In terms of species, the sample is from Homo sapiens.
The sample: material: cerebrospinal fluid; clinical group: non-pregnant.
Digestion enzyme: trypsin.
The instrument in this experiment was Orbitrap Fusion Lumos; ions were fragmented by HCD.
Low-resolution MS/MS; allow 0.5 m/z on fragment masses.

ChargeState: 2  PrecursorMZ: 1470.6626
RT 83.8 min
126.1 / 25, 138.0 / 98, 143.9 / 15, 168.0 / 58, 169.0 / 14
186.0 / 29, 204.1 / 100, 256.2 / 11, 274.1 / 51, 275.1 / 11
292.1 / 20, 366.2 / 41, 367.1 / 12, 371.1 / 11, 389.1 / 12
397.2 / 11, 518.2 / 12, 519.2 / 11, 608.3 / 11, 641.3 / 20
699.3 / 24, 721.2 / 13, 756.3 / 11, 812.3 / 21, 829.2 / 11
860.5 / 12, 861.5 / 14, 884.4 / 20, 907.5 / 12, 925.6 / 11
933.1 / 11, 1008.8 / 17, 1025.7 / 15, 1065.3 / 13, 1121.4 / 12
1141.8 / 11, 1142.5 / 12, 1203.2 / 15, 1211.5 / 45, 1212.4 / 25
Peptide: DWSFYLLYYTEFTPTEKDEYACR
Certainty: 90%
Molecular formula: C138H186N28O42S
Monoisotopic mass: 2939.3000 Da
Explained intensity: 36%
Protein match: Beta-2-microglobulin (B2M, P61769)
Measured neutral mass: 2939.311 Da
Order not shown by the fragments: D1-S3, Y8-T13, P14-E16, E19-R23
Peak labels: y5 at 641.3; y6 at 756.3; y7 at 884.4; y10 at 1211.5; y16++ at 1008.8; y17++ at 1065.3; y19++ at 1203.2; b3 at 389.1; b5 at 699.3; b6 at 812.3; b7 at 925.6; b3-H2O at 371.1; b4-H2O at 518.2; b7-H2O at 907.5; a2 at 274.1; y10 isotope at 1212.4